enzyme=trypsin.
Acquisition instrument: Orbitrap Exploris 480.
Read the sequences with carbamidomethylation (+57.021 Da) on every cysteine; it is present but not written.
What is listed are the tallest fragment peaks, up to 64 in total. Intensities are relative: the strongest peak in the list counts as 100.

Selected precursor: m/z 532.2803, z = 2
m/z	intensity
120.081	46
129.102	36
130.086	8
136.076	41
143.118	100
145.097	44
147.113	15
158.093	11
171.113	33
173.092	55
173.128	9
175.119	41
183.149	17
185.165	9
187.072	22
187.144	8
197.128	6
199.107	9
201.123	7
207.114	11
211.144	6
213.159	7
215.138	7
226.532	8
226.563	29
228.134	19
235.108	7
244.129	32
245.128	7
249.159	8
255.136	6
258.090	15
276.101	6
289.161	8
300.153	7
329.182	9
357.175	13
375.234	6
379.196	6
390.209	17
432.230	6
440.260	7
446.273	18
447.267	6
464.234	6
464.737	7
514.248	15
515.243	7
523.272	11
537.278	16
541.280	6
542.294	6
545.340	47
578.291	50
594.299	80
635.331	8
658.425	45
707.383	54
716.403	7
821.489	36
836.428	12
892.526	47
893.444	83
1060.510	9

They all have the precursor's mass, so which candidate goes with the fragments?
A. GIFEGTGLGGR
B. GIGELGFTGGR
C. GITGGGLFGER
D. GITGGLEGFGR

B: GIGELGFTGGR. b and y ion matches: 4 for A, 11 for B, 4 for C and 4 for D.

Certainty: confident, 99%
Interpreted peaks: y_1 = 175.119, y_3 = 289.161, y_4 = 390.209, y_5 = 537.278, y_6 = 594.299, y_7 = 707.383, y_8 = 836.428, y_9 = 893.444, b_2 = 171.113, b_3 = 228.134, b_4 = 357.175, y_1-NH3 = 158.093, a_2 = 143.118, a_4 = 329.182, parent-H2O++ = 523.272, internal-GE = 187.072, internal-IGE = 300.153, immonium F = 120.081
Looks chimeric with: TAAYIVAISR, charge 2, m/z 532.81; its peaks: b_2 = 173.092, b_3 = 244.129, y_3 = 375.234, y_4 = 446.273, y_5 = 545.340, y_6 = 658.425, y_7 = 821.489, y_8 = 892.526